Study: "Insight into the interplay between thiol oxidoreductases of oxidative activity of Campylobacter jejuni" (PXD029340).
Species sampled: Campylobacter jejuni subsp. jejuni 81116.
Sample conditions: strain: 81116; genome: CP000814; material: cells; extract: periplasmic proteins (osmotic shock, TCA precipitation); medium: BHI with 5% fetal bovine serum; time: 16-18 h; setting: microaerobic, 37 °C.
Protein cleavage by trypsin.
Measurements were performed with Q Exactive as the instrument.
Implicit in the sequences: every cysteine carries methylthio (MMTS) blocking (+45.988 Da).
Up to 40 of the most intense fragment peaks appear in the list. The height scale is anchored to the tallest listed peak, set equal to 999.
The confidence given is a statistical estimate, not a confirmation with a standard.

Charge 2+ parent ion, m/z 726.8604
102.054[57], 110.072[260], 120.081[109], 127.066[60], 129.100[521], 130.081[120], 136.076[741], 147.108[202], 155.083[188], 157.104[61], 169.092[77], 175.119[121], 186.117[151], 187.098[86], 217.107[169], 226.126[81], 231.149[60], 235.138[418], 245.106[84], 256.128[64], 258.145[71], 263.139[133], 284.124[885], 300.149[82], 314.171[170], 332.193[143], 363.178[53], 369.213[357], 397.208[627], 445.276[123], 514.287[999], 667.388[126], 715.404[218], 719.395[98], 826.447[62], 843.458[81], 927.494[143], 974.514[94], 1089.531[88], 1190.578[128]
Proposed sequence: VYTDMQGNVLGQK, secure, 99%
Modifications: none
Precursor mass error: -1.1 ppm
Intensity explained: 23%
Bond coverage: 7 of 12
Neutral mass: 1451.706 Da
Order not fixed by the main ion series: V1-Y2, G7-V9, G11-K13
Identified fragments:
136.076 → Y immonium
715.404 → y7
332.193 → y3
263.139 → b2
1190.578 → y11
445.276 → y4
974.514 → y9
1089.531 → y10
843.458 → y8
258.145 → y2-NH3
826.447 → y8-NH3